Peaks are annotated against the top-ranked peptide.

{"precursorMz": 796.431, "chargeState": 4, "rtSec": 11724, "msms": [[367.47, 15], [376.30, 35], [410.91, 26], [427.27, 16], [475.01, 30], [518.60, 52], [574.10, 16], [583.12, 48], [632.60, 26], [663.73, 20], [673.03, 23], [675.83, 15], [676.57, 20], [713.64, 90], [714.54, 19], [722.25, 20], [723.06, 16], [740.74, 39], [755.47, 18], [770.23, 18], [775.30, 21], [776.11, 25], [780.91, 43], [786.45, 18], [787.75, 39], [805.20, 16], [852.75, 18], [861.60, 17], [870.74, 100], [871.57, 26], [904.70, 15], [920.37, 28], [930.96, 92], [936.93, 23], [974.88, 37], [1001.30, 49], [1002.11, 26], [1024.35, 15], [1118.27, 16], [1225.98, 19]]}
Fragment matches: 376.30 (y1 +K(+229.16)); 367.47 (y2^2 +K(+229.16)); 410.91 (y3^2 +S); 475.01 (y4^2 +Q); 518.60 (y5^2 +S); 583.12 (y6^2 +E); 632.60 (y7^2 +V); 675.83 (y8^2 +S); 740.74 (y9^2 +E); 805.20 (y10^2 +E); 870.74 (y11^2 +M); 920.37 (y12^2 +V); 755.47 (b5); 673.03 (b10^2); 722.25 (b11^2 +V); 787.75 (b12^2 +M); 852.75 (b13^2 +E); 1118.27 (b18^2); 1225.98 (b20^2 +QS); 861.60 (y11-H2O^2); 713.64 (b11-H2O^2); 1001.30 (b16-H2O^2)
Proposed peptide: (+229.16)-VLVTIEEDDTVMEESVESQSK(+229.16)K(+229.16)
Posterior probability: 99%
Lower-ranked matches: none
Mods: a TMT 6/10/11-plex tag on the N-terminus, a TMT 6/10/11-plex tag on K21 and a TMT 6/10/11-plex tag on K22 | Theoretical neutral mass: 3181.6884 Da | Share of listed intensity explained: 61% | Backbone bonds with an ion: 13 of 21 | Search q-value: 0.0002 | Protein: N-acetylneuraminic acid synthase (Sialic acid synthase) (Predicted), isoform CRA_b (Nans_predicted, A6IJC3) | Location: 263-284 | Protein's organism: Rattus norvegicus

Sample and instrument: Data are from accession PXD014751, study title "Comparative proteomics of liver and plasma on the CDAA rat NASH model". The sample comes from Rattus norvegicus. Conditions of this sample: strain: Han Wistar (RjHan:WI); time: 12 weeks on diet; diet: CDAA and CSAA animals mixed in one TMT plex. For digestion, trypsin was used. Instrument used: Orbitrap Fusion Lumos. Fragmentation used: CID. Fragment tolerance: 0.5 m/z.